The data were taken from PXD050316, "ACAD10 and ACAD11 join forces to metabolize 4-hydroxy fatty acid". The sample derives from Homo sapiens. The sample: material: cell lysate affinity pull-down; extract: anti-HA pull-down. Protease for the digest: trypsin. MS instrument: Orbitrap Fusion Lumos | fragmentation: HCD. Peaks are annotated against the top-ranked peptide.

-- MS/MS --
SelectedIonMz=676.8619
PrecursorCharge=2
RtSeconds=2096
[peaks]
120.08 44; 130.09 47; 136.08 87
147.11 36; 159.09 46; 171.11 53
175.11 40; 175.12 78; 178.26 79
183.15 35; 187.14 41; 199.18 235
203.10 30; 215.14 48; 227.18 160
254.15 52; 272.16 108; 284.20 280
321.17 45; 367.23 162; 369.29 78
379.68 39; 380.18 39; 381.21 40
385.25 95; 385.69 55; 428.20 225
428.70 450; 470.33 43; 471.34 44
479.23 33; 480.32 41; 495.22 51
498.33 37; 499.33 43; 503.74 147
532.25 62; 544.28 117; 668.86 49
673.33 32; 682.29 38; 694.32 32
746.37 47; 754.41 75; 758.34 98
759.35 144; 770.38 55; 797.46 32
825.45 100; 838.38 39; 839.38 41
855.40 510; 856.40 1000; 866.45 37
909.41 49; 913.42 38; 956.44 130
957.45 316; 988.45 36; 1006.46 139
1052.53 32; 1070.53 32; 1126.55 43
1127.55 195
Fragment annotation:
855.40,y9
284.20,b3
199.18,a2
428.20,y9^2+
227.18,b2
956.44,y10
272.16,int(GLT)
758.34,y8
385.25,int(LGLT)
175.12,y1
532.25,y6
254.15,int(GLT-18)
470.33,a5
1126.55,y12
480.32,b5-18
379.68,y8^2+
498.33,b5
Hits: {"LLGLTPPEGGAGDR": "99%"}
Modifications: none; Molecular formula: C58H97N17O20; Monoisotopic mass: 1351.7096 Da; Error: -0.2 ppm; Share of listed intensity explained: 33%; Bond coverage: 7 of 13; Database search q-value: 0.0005; Protein: Nucleolar protein 12 (NOL12, Q9UGY1); Position in protein: 120-133; Protein's organism: Homo sapiens; Neutral mass: 1351.709 Da; Order not shown by the fragments: P7-E8, G9-D13